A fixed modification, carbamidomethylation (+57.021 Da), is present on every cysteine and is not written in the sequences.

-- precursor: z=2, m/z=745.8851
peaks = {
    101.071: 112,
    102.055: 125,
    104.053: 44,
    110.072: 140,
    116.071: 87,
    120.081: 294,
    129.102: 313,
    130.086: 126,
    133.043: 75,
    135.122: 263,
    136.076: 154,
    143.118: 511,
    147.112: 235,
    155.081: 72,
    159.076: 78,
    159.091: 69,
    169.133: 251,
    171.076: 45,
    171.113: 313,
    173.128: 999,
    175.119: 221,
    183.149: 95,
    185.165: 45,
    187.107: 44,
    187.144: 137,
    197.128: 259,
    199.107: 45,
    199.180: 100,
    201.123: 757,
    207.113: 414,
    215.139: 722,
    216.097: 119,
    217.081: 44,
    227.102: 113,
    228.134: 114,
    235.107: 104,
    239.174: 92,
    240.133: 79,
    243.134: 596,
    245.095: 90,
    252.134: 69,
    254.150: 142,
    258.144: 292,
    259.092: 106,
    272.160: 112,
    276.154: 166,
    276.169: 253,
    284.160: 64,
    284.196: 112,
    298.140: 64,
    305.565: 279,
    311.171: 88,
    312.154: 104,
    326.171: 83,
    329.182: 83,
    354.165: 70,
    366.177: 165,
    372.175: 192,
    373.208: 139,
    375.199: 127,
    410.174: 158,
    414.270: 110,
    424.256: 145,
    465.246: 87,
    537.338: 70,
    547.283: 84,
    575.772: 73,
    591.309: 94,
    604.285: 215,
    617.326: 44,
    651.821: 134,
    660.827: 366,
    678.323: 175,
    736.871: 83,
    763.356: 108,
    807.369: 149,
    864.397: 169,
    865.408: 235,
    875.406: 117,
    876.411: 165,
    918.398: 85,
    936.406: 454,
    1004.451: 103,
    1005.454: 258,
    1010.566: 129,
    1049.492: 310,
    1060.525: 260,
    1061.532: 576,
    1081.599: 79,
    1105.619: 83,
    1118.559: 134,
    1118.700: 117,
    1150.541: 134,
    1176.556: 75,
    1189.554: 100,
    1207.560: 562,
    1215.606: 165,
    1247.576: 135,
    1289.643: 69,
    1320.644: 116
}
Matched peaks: 147.112: y1 +K, 276.154: y2 +E, 547.283: y4 +RD, 678.323: y5 +M, 807.369: y6 +E, 936.406: y7 +E, 1049.492: y8 +L, 1150.541: y9 +T, 575.772: y9++, 1207.560: y10 +G, 604.285: y10++, 1320.644: y11 +L, 660.827: y11++, 171.113: b2 +GL, 284.196: b3 +L, 1215.606: b11, 129.102: y1-H2O, 130.086: y1-NH3, 258.144: y2-H2O, 918.398: y7-H2O, 1189.554: y10-H2O, 651.821: y11-H2O++, 424.256: b5-H2O, 537.338: b6-H2O, 143.118: a2, 736.871: parent-H2O++, 254.150: int. LGT-H2O, 272.160: int. LGT, 354.165: int. LEE-H2O, 372.175: int. LEE, 102.055: imm. E, 104.053: imm. M
Best candidate: GLLGTLEEMRDEK
P(correct): 90%
Molecular formula: C62H107N17O23S; Bond coverage: 10 of 12; From protein: Myosin-4 (Myh4, Q5SX39); Taxon: Mus musculus; Order not fixed by the main ion series: G1-L2, R10-D11

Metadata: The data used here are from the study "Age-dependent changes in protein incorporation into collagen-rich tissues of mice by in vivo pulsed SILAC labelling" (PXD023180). The sample derives from Mus musculus. Recorded for this sample: treatment: pulsed SILAC heavy lysine diet. Cleaved with trypsin. How were the ions fragmented? By HCD.